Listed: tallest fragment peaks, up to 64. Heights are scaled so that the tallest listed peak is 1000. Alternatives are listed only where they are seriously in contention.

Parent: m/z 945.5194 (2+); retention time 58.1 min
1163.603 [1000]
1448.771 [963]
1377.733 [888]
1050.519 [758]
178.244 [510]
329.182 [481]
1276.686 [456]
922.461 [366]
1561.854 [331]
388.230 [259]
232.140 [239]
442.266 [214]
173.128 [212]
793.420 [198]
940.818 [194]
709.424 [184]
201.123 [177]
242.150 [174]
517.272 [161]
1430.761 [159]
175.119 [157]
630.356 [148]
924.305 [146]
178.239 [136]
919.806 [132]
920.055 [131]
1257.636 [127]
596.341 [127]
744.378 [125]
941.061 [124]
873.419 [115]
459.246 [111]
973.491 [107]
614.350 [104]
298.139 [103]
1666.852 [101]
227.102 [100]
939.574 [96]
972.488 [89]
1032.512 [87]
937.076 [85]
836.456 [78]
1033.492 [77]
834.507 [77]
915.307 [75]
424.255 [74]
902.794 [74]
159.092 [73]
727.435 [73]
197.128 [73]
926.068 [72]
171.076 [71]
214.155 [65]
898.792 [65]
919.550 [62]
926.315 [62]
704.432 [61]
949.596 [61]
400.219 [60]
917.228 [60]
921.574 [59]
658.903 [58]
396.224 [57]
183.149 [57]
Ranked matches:
- SLQIATLLQEYLEGVGR - 0.99
Modifications: none
Bonds covered: 14 of 16
Taxon: Homo sapiens
Residues the ladder does not order: S1-L2, G14-V15
Fragment assignments: y_10 (1163.603), y_13 (1448.771), y_12 (1377.733), y_9 (1050.519), b_3 (329.182), y_11 (1276.686), y_8 (922.461), y_14 (1561.854), y_4 (388.230), y_2 (232.140), b_4 (442.266), a_2 (173.128), y_7 (793.420), b_7-H2O (709.424), b_2 (201.123), int. LQ (242.150), y_5 (517.272), y_13-H2O (1430.761), y_1 (175.119), y_6 (630.356), b_6-H2O (596.341), b_6 (614.350), y_9-H2O (1032.512), y_15-H2O++ (836.456), y_9-NH3 (1033.492), b_4-H2O (424.255), b_7 (727.435), int. LQ-CO (214.155)

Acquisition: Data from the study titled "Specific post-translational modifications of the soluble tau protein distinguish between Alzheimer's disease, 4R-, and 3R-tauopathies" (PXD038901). The sample analysed here came from Homo sapiens. Sample details: material: post mortem brain cortex. Proteins were proteolysed with trypsin. MS/MS on Orbitrap Fusion Lumos, fragmentation by HCD.